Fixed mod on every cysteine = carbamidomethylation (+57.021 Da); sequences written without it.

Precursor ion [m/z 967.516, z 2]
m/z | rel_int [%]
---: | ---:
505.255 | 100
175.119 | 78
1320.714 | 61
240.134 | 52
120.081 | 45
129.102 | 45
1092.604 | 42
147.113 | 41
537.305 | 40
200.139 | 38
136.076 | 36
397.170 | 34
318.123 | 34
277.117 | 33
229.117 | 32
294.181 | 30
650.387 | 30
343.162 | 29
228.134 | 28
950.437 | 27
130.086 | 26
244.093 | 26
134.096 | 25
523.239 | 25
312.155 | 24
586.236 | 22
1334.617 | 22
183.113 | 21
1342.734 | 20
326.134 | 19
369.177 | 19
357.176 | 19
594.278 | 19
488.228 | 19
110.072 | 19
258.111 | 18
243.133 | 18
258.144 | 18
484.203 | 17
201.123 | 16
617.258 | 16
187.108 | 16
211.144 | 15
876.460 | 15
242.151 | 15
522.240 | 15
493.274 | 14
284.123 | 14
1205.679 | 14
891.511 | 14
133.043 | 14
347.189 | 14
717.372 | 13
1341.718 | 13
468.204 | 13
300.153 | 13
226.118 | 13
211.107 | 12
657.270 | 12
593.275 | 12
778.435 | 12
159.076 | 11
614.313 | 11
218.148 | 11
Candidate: ASVENIDLSNIQLGSVFK, 0.99
Modified residues: none
Calculated monoisotopic mass: 1933.0157 Da
Share of listed intensity explained: 35%
Bonds covered: 9 of 17
Order taken from the database: A1-S2, E4-I6, S9-Q12, G14-V16
Assignments:
y12 1320.71
b3-H2O 240.13
immonium F 120.08
y1-H2O 129.10
y10 1092.60
y1 147.11
y5 537.31
y2 294.18
y6 650.39
int. VEN 343.16
y1-NH3 130.09
b4-H2O 369.18
int. ENI 357.18
b3 258.14
b5-NH3 484.20
y11 1205.68
b2 159.08
b6 614.31

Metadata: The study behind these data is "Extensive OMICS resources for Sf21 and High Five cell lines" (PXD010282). Organisms in this study: Spodoptera frugiperda and Trichoplusia ni. Sample details: strain: Sf21; material: cells; extract: tryptic peptides, high pH reversed-phase prefractionated; method: MaxQuant Andromeda peak list, HCD FTMS. The digest was prepared with trypsin. These are deconvoluted peaks, so an ion of higher charge, the precursor included, can appear at its 1+ m/z.